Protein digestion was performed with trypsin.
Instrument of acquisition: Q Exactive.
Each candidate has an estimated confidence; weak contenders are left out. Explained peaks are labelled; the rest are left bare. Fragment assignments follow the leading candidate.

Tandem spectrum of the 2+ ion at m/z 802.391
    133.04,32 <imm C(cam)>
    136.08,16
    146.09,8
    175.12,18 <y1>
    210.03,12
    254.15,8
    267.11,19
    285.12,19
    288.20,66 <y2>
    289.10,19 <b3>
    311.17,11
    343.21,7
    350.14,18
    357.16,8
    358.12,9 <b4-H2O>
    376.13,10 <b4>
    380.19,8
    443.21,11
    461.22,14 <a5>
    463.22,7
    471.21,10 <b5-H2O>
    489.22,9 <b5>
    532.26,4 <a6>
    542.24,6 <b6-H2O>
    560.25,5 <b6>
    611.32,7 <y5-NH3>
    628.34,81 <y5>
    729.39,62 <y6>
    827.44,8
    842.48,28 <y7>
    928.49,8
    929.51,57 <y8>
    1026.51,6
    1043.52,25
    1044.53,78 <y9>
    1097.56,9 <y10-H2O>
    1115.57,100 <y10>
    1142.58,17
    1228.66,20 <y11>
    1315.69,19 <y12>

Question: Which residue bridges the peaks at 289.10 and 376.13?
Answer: A gap of 87.03 fits serine (S), residue mass 87.03.

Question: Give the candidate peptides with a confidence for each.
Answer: AGC(cam)SLADSITPQDIR
Match confidence: high

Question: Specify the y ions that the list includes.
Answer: y1, y2, y5, y6, y7, y8, y9, y10, y11 and y12.

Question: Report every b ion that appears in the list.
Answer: b3, b4, b5 and b6.